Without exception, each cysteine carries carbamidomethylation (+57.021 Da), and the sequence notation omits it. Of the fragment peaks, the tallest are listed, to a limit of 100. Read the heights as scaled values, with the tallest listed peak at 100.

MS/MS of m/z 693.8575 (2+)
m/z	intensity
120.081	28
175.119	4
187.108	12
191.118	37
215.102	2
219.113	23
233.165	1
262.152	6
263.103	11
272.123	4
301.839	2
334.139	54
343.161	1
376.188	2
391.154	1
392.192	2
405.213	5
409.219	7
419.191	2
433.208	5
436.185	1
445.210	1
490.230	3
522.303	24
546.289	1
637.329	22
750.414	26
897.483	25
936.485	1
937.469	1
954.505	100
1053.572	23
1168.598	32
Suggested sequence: AFDVGFIDIFSR (confidence 99%)
PTMs: none; Molecular formula: C66H95N15O18; Calculated monoisotopic mass: 1385.6980 Da; Precursor mass error: +1.8 ppm; Matched intensity: 98%; Backbone bonds with an ion: 10 of 11; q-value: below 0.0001; From protein: Uncharacterized protein (SMACR_03336, A0A8S8ZG01); Position in protein: 280-291
Matched peaks:
m/z 120.08: imm F
m/z 175.12: y1+
m/z 187.11: internal DV-CO
m/z 191.12: a2+
m/z 215.10: internal DV
m/z 219.11: b2+
m/z 262.15: y2+
m/z 263.10: internal FD
m/z 272.12: internal DVG
m/z 334.14: b3+
m/z 376.19: internal FID
m/z 392.19: y3-NH3+
m/z 405.21: a4+
m/z 409.22: y3+
m/z 419.19: internal FDVG
m/z 433.21: b4+
m/z 490.23: b5+
m/z 522.30: y4+
m/z 637.33: y5+
m/z 750.41: y6+
m/z 897.48: y7+
m/z 936.49: y8-H2O+
m/z 937.47: y8-NH3+
m/z 954.51: y8+
m/z 1053.57: y9+
m/z 1168.60: y10+

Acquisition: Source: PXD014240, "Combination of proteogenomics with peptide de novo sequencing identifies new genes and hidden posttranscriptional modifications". Organism(s): Sordaria macrospora. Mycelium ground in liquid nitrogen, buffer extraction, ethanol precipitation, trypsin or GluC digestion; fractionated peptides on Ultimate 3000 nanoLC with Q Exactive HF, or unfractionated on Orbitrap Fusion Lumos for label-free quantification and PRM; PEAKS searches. Enzymatic digestion was performed using trypsin.